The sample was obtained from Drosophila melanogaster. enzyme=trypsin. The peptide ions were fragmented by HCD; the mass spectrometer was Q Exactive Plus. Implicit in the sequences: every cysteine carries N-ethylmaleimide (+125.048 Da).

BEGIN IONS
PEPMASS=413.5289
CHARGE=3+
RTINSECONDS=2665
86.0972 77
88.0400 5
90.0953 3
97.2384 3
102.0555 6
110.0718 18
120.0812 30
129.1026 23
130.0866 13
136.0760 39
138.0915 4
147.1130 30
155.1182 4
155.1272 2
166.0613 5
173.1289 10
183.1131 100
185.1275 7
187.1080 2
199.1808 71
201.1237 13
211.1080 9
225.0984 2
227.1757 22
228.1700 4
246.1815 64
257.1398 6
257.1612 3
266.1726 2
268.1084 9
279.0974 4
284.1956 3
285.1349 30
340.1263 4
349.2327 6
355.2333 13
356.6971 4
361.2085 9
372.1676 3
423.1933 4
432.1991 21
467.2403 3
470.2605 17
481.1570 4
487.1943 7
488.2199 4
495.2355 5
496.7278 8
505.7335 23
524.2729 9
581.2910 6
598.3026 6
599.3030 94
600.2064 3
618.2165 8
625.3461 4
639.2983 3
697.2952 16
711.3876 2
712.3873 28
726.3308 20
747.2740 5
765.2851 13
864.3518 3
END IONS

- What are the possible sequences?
  EVFHSDYDVK
Assignment confidence: almost certain
Next best: none in contention

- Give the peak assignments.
  88.0400 (imm. D) | 102.0555 (a1) | 110.0718 (imm. H) | 120.0812 (imm. F) | 129.1026 (y1-H2O) | 130.0866 (y1-NH3) | 136.0760 (imm. Y) | 147.1130 (y1) | 201.1237 (a2) | 211.1080 (b2-H2O) | 228.1700 (y2-H2O) | 246.1815 (y2) | 340.1263 (internal-HSD) | 361.2085 (y3) | 372.1676 (internal-FHS) | 423.1933 (y7-H2O 2+) | 432.1991 (y7 2+) | 481.1570 (internal-SDYD) | 487.1943 (internal-FHSD) | 495.2355 (b4-H2O) | 496.7278 (y8-H2O 2+) | 505.7335 (y8 2+) | 524.2729 (y4) | 639.2983 (y5) | 697.2952 (b6-H2O) | 726.3308 (y6)

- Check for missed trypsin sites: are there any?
  Zero.

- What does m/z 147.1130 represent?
  The peak at m/z 147.1130 is assigned to y1, which represents the last residue (K), charge 1+.